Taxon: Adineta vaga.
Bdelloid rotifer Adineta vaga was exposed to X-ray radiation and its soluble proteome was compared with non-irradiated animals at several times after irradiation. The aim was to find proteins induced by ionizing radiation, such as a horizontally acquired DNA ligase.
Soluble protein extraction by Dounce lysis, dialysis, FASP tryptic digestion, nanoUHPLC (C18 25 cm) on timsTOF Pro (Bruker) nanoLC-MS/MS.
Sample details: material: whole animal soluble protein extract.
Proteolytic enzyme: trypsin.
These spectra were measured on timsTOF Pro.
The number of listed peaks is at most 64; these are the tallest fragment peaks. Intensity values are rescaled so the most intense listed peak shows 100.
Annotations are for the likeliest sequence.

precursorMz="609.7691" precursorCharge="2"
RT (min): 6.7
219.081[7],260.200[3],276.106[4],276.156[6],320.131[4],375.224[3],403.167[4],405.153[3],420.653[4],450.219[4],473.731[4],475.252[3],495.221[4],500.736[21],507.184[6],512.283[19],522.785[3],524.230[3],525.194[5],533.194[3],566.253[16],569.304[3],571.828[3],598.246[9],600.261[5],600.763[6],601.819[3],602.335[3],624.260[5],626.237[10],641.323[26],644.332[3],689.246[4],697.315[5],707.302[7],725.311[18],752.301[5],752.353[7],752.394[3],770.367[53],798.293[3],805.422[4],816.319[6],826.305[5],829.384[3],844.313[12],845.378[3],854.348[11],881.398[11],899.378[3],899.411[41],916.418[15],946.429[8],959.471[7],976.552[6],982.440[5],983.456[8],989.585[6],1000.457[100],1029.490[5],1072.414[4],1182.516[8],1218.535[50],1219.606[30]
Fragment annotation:
y3: 375.224
y4: 512.283
y5: 641.323
y6: 770.367
y7: 899.411
y8: 1000.457
y8(2+): 500.736
y9(2+): 566.253
b2: 219.081
b3: 320.131
b7: 844.313
y6-18: 752.353
y7-18: 881.398
y8-18: 982.440
b6-18: 689.246
b7-18: 826.305
a7: 816.319
precursor-18(2+): 600.763
precursor: 1218.535
int EHID: 495.221
int EEEH: 525.194
Possible sequences:
  SMTEEEHIDK (0.99)
Mods: none
Monoisotopic mass: 1217.5234 Da
Precursor error: +0.2 ppm
Backbone bonds with an ion: 7 of 9
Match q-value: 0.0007
Precursor neutral mass: 1217.524 Da